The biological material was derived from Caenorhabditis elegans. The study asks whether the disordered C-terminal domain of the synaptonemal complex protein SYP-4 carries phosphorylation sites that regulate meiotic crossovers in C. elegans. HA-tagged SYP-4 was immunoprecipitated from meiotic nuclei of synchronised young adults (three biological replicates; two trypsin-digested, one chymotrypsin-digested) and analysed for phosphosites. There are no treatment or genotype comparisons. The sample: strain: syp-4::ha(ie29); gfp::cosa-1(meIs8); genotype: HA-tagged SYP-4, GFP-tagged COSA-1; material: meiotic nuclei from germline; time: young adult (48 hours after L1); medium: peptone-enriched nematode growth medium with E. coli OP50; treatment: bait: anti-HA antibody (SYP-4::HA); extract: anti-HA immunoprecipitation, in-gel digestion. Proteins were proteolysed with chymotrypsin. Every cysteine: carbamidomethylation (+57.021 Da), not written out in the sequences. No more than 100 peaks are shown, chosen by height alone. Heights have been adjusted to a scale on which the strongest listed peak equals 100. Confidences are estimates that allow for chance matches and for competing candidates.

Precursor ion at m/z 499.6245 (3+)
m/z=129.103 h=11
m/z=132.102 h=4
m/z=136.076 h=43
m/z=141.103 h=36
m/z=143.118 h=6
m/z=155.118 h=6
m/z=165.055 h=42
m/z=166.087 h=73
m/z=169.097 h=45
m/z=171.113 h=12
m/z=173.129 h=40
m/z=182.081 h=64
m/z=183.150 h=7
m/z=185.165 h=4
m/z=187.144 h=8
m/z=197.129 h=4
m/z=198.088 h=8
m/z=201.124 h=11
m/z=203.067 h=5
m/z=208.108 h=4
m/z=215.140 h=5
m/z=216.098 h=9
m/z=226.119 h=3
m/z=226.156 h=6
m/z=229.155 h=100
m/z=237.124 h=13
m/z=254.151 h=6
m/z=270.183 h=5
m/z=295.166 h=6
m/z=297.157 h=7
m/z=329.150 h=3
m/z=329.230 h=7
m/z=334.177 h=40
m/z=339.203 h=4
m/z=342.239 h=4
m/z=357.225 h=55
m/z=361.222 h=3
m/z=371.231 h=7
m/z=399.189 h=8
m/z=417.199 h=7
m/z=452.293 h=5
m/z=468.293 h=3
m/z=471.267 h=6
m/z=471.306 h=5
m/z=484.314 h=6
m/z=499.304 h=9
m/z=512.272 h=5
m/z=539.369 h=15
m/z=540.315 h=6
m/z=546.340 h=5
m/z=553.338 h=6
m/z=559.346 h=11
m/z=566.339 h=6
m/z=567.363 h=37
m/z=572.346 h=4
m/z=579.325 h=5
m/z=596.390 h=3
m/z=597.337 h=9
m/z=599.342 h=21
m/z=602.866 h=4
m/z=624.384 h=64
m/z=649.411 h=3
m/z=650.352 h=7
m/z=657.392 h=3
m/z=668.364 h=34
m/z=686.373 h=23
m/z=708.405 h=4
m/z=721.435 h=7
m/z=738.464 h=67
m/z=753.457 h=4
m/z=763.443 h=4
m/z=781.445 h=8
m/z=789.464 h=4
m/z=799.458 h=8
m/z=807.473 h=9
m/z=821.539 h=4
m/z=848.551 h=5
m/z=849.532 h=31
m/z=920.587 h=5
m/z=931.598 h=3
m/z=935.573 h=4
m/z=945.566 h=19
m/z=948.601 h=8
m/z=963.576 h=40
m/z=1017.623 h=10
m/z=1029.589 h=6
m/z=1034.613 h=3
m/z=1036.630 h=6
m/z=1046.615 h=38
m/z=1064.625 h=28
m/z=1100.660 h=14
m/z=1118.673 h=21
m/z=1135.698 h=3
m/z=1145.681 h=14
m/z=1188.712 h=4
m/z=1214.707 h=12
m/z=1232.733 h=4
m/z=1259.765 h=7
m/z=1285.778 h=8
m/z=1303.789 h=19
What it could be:
  SLRPLGPKNTVPAF (0.99)
Chemical formula: C69H113N19O18; Precursor mass error: +0.4 ppm; Bond coverage: 11 of 13; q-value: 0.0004; Source protein: Probable peroxiredoxin prdx-3 (prdx-3, Q21824); Location: 29-42; Taxon: Caenorhabditis elegans; Order taken from the database: S1-L2, P4-L5
Marked peaks:
  166.087 y1
  237.124 y2
  334.177 y3
  201.124 b2
  357.225 b3
  567.363 b5
  624.384 b6
  721.435 b7
  361.222 b7^2+
  849.532 b8
  963.576 b9
  1064.625 b10
  945.566 b9-H2O
  1046.615 b10-H2O
  1145.681 b11-H2O
  657.392 b13-H2O^2+
  173.129 a2
  329.230 a3
  539.369 a5
  596.390 a6
  821.539 a8
  1036.630 a10
  540.315 int. PKNTV